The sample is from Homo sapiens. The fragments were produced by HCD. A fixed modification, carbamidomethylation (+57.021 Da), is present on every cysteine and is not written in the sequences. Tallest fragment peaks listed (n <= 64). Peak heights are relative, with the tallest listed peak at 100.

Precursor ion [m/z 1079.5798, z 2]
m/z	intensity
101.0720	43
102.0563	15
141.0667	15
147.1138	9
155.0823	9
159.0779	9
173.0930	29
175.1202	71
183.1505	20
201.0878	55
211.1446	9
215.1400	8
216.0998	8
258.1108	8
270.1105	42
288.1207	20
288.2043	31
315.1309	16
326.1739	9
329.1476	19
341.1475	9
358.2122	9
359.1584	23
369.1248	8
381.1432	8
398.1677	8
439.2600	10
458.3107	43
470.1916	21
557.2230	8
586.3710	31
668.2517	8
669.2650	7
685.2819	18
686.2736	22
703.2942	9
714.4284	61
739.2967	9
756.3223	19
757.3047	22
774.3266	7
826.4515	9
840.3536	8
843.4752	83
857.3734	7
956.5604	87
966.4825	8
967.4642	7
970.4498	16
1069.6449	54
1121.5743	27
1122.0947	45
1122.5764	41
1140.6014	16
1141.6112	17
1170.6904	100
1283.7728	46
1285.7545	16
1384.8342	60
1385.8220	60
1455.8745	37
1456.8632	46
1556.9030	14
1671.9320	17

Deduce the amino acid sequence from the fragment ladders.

Precursor neutral mass is 2157.145 Da (m/z 1079.5798, charge state 2+).

Start at 19.018 (water plus a proton) and follow the y series from the C-terminus:
y1 175.1202: +156.1024 = R
y2 288.2043: +113.0841 = L/I
y4 458.3107: +170.1064 = a gap that may be A + V, or G + L/I (this step gives no order)
y5 586.3710: +128.0603 = Q
y6 714.4284: +128.0574 = Q
y7 843.4752: +129.0468 = E
y8 956.5604: +113.0852 = L/I
y9 1069.6449: +113.0845 = L/I
y10 1170.6904: +101.0455 = T
y11 1283.7728: +113.0824 = L/I
y12 1384.8342: +101.0614 = T
y13 1455.8745: +71.0403 = A
y14 1556.9030: +101.0285 = T
Last y ion to whole peptide (MH+): 601.25 = a gap, not read here

From the N-terminus, the b series, with one proton (1.007) as its origin:
b2 159.0779: +158.0706 = a gap that may be A + S, or G + T (this step gives no order)
b3 288.1207: +129.0428 = E
b4 359.1584: +71.0377 = A
b ion 703.2942: +344.1358 = a gap, not read here
b ion 774.3266: +71.0324 = A

From b 359.1584, y 1556.9030 and the neutral mass: 243.10 = a gap that may be D + Q, or E + N, or G + W (this step gives no order)

Partial sequence: <158.0706>EA<243.10>TATLTLLEQQ<170.1064>LR. L is written for L/I.

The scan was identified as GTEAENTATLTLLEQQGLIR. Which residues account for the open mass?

- GT: calculated 158.069, observed 158.0706
- EN: calculated 243.086, observed 243.10
- GL: calculated 170.106, observed 170.1064
Whole peptide: calculated 2157.128 Da, measured 2157.145.

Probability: 0.99
Labelled peaks: 175.1202 = y1; 288.2043 = y2; 458.3107 = y4; 586.3710 = y5; 714.4284 = y6; 843.4752 = y7; 956.5604 = y8; 1069.6449 = y9; 1170.6904 = y10; 1283.7728 = y11; 1384.8342 = y12; 1455.8745 = y13; 1556.9030 = y14; 159.0779 = b2; 288.1207 = b3; 359.1584 = b4; 703.2942 = b7; 774.3266 = b8; 826.4515 = y7-NH3; 141.0667 = b2-H2O; 270.1105 = b3-H2O; 341.1475 = b4-H2O; 470.1916 = b5-H2O; 685.2819 = b7-H2O; 686.2736 = b7-NH3; 756.3223 = b8-H2O; 757.3047 = b8-NH3; 857.3734 = b9-H2O; 970.4498 = b10-H2O; 155.0823 = int TA-H2O; 173.0930 = int TA; 201.0878 = int EA; 215.1400 = int TL; 216.0998 = int NT; 258.1108 = int EQ; 315.1309 = int AEN; 101.0720 = imm. Q; 102.0563 = imm. E